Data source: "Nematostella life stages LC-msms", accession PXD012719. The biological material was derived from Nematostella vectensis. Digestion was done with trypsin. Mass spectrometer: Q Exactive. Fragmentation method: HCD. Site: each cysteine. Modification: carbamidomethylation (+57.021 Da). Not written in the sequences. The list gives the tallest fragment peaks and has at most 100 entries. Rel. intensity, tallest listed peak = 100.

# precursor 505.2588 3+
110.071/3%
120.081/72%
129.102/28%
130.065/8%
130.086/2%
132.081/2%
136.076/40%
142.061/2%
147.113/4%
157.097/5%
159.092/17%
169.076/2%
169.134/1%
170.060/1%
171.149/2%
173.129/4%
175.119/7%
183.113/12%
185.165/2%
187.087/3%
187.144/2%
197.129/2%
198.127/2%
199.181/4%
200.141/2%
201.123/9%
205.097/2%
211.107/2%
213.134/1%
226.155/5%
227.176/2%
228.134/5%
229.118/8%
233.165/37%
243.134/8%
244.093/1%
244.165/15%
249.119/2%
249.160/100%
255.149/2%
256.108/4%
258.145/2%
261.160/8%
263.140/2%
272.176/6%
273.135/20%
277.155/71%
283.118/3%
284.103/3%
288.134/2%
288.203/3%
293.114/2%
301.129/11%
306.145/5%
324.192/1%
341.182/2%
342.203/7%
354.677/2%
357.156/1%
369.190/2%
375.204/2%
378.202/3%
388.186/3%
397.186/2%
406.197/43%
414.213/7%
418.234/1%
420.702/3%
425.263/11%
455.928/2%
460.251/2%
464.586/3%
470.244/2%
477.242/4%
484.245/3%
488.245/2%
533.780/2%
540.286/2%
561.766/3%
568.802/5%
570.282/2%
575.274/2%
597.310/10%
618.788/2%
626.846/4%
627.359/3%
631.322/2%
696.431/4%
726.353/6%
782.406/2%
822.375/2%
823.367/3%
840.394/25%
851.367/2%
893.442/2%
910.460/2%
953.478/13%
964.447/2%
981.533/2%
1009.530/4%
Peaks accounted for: 175.119 = y1 +R, 288.203 = y2 +L, 425.263 = y3 +H, 213.134 = y3^2, 540.286 = y4 +D, 597.310 = y5 +G, 726.353 = y6 +E, 840.394 = y7 +N, 420.702 = y7^2, 953.478 = y8 +I, 477.242 = y8^2, 570.282 = y9^2 +W, 261.160 = b2 +FL, 375.204 = b3 +N, 354.677 = y6-H2O^2, 822.375 = y7-H2O, 823.367 = y7-NH3, 561.766 = y9-NH3^2, 618.788 = y10-NH3^2, 233.165 = a2, 414.213 = int. LNW, 110.071 = imm H, 120.081 = imm F, 159.092 = imm W
Assignment: FLNWINEGDHLR - almost certain, 99%
PTMs: none | Precursor error: +4.8 ppm | Explained intensity: 31% | Cleavages seen: 10 of 11 | Measured neutral mass: 1512.755 Da | Stretches of unproven order: F1-L2